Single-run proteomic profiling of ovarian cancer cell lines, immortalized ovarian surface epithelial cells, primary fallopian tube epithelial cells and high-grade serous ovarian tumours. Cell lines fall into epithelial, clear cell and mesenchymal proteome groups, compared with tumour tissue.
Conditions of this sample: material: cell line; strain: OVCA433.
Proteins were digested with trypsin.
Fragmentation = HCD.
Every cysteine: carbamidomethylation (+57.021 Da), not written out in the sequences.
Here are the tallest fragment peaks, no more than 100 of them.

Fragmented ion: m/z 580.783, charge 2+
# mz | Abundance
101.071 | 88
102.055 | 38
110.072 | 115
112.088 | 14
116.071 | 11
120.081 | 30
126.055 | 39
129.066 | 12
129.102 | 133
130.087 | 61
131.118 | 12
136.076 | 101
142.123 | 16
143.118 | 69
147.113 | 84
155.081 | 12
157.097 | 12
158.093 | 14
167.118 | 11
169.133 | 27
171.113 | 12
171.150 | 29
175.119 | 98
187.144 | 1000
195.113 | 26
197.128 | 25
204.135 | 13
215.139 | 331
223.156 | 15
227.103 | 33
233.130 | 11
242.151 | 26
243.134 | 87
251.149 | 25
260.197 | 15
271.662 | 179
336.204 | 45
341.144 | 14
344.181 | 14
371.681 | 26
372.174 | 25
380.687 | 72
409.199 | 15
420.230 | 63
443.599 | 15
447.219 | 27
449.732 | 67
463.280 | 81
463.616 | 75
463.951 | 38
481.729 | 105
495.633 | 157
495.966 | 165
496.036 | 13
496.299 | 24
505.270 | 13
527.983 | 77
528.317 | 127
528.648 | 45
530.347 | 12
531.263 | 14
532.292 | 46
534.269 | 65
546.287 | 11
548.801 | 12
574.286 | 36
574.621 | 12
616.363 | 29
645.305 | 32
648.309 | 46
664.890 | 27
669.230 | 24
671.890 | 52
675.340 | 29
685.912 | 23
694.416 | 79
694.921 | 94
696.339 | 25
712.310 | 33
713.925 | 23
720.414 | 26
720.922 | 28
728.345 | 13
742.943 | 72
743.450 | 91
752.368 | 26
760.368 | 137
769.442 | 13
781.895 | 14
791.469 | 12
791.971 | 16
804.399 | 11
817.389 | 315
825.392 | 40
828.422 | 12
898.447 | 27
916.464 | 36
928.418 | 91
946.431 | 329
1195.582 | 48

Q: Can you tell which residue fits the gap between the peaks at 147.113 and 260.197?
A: Delta = 113.084; match: leucine or isoleucine (L/I) (residue mass 113.084).

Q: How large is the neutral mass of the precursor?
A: Using (m/z − 1.00728) × 2, the mass is 1159.551 Da.

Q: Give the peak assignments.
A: y1 +K at 147.113; y2 +L at 260.197; y3 +C at 420.230; y4 +N at 534.269; y6 +PE at 760.368; y6^2+ at 380.687; y7 +G at 817.389; y7^2+ at 409.199; y8 +E at 946.431; b2 +TL at 215.139; b3 +E at 344.181; y1-H2O at 129.102; y1-NH3 at 130.087; y5-H2O at 645.305; y6-H2O^2+ at 371.681; y6-NH3^2+ at 372.174; y8-H2O at 928.418; b2-H2O at 197.128; a2 at 187.144; internal GP at 155.081; internal PE at 227.103; internal LE at 243.134; internal PEN at 341.144; immonium E at 102.055

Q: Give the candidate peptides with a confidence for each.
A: TLEGPENCLK (prob. 0.99)

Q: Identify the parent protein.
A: Lipopolysaccharide-responsive and beige-like anchor protein (LRBA, P50851), residues 2733 to 2742.

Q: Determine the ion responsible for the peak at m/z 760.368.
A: m/z 760.368 = y6; the last 6 residues (PENCLK), charge 1+.

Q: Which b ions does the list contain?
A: b2 and b3.